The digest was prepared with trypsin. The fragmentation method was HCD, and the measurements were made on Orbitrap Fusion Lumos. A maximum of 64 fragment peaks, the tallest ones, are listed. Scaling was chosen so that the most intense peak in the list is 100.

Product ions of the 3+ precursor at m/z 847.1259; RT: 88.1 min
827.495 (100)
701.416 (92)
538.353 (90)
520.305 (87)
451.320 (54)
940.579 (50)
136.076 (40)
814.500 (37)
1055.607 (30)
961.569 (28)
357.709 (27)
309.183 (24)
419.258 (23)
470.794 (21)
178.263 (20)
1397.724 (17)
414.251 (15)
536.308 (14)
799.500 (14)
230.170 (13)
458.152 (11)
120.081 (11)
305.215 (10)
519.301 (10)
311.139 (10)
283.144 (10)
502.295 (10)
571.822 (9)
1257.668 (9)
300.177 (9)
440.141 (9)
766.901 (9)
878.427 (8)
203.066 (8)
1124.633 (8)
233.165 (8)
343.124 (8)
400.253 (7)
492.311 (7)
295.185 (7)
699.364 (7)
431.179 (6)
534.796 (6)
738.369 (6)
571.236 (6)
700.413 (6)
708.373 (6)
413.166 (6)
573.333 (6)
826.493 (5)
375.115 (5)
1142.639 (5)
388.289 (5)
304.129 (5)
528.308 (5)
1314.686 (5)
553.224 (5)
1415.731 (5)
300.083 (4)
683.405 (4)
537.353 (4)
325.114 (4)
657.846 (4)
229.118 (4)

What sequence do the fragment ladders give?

For the precursor at m/z 847.1259 in charge state 3+, the neutral mass is 2538.356 Da.

From a start of water plus a proton (19.018), the y ions read from the C-terminal end:
y1 451.320: +432.302 = K(+304.21)
y2 538.353: +87.033 = S
y3 701.416: +163.063 = Y
y4 814.500: +113.084 = L/I
y5 961.569: +147.069 = F
y6 1124.633: +163.064 = Y
y(n) 1397.724: +273.091 = a gap that this step does not resolve
What remains between the final y ion and the whole peptide (MH+)? 1141.64 = a gap that this step does not resolve

b series read N-terminus first; origin at a proton (1.007):
b1 419.258: +418.251 = N with the terminal +304.21
b2 520.305: +101.047 = T
b(n) 827.495: +307.190 = a gap that this step does not resolve
b(n) 940.579: +113.084 = L/I
b(n) 1055.607: +115.028 = D
b(n) 1142.639: +87.032 = S
b(n) 1257.668: +115.029 = D
b(n) 1314.686: +57.018 = G
b(n) 1415.731: +101.045 = T

From these steps alone: (+304.21)-NT[gap 307.190]LDSDGTYFLYSK(+304.21). I and L are not distinguished.

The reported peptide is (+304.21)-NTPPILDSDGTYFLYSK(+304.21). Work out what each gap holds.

307.190 = PPI (calculated 307.190)
The whole peptide comes to 2538.350 Da, against 2538.356 measured.

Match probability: 99%
Assignments: 827.50 is b5, 701.42 is y3, 538.35 is y2, 520.31 is b2, 451.32 is y1, 940.58 is b6, 136.08 is Y immonium, 814.50 is y4, 1055.61 is b7, 961.57 is y5, 419.26 is b1, 1397.72 is y9, 536.31 is internal-PPILD, 799.50 is a5, 120.08 is F immonium, 305.22 is tag ion, 311.14 is internal-YF, 283.14 is internal-YF-CO, 502.30 is b2-H2O, 1257.67 is b9, 203.07 is internal-DS, 1124.63 is y6, 492.31 is a2, 699.36 is y9²⁺, 431.18 is internal-LDSD, 375.12 is internal-DSDG, 1142.64 is b8, 1314.69 is b10, 1415.73 is b11, 683.41 is y3-H2O, 229.12 is internal-LD